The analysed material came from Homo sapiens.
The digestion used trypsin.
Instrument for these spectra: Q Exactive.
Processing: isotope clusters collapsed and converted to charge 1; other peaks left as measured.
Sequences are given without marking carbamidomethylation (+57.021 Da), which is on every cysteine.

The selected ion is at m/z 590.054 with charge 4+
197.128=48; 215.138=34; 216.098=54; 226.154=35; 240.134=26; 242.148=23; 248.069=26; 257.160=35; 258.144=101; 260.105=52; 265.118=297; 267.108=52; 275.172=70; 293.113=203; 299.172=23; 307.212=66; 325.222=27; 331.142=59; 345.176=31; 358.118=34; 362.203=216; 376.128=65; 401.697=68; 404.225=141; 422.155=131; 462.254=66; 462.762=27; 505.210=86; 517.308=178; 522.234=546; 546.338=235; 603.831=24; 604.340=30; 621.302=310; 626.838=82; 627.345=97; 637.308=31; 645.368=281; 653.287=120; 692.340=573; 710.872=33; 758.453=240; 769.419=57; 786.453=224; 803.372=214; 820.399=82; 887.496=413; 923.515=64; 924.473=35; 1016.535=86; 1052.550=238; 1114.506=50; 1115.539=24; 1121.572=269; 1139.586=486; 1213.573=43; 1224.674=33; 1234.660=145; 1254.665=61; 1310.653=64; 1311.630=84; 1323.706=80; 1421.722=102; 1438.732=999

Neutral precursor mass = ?
Neutral mass = 4 × (m/z − 1.00728) = 2356.187 Da.

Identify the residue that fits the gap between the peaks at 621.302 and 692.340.
gap=71.038; residue=alanine (A); residue mass=71.037

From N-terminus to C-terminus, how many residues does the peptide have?
21 amino acid residues.

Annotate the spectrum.
275.172 [y2], 362.203 [y3], 522.234 [y4], 621.302 [y5], 692.340 [y6], 820.399 [y7], 226.154 [b2], 325.222 [b3], 786.453 [b7], 923.515 [b8], 462.254 [b8^2+], 1052.550 [b9], 1139.586 [b10], 626.838 [b11^2+], 1323.706 [b12], 1438.732 [b13], 257.160 [y2-18], 258.144 [y2-17], 345.176 [y3-17], 505.210 [y4-17], 803.372 [y7-17], 401.697 [y7-18^2+], 307.212 [b3-18], 1121.572 [b10-18], 1234.660 [b11-18], 710.872 [b13-18^2+], 758.453 [a7], 197.128 [internal PV], 216.098 [internal NT], 248.069 [internal CS], 260.105 [internal VC], 267.108 [internal HE], 299.172 [internal VQA], 331.142 [internal AVC], 358.118 [internal CSQ-18], 376.128 [internal CSQ], 627.345 [b11^2+ isotope]

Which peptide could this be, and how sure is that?
KPVNTFVHESLADVQAVCSQK [0.99]

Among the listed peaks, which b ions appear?
b2, b3, b7, b8, b9, b10, b11, b12 and b13.

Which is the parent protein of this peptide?
Ribonuclease pancreatic (RNASE1, P61823, Bos taurus), residues 67 to 87.